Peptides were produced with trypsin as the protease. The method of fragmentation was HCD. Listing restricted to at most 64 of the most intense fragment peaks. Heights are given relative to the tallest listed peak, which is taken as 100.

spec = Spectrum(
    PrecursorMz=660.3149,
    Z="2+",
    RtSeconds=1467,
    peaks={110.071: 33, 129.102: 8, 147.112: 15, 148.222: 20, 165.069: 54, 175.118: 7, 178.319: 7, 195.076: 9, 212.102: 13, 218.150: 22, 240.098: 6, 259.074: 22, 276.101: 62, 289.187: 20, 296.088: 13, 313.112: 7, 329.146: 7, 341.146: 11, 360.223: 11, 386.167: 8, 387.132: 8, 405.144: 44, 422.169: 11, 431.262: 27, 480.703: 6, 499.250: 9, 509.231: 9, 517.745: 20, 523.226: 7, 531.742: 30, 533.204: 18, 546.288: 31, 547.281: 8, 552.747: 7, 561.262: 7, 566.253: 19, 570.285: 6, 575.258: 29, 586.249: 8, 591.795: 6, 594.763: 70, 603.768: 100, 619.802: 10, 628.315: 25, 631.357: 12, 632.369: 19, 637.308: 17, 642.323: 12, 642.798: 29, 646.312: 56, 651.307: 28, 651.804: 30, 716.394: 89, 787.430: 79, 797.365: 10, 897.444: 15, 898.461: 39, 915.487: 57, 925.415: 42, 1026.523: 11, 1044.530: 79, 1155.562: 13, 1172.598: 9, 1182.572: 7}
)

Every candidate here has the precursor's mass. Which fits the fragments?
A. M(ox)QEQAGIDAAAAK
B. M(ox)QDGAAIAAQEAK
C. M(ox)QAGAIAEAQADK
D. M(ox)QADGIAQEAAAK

A, peptide M(ox)QEQAGIDAAAAK. Tally of matched b and y ions: 14 for A, 6 for B, 4 for C and 7 for D.

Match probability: 0.99
Matched peaks:
* 129.10 = y1-H2O
* 147.11 = y1
* 212.10 = b2-CH4SO
* 218.15 = y2
* 259.07 = b2-NH3
* 276.10 = b2
* 289.19 = y3
* 329.15 = internal-EQA
* 341.15 = b3-CH4SO
* 360.22 = y4
* 386.17 = internal-QEQ
* 387.13 = b3-H2O
* 405.14 = b3
* 431.26 = y5
* 533.20 = b4
* 546.29 = y6
* 628.32 = parent-CH4SO(2+)
* 651.31 = parent-H2O(2+)
* 651.80 = parent-NH3(2+)
* 716.39 = y8
* 787.43 = y9
* 898.46 = y10-NH3
* 915.49 = y10
* 1026.52 = y11-H2O
* 1044.53 = y11
* 1155.56 = y12-NH3
* 1172.60 = y12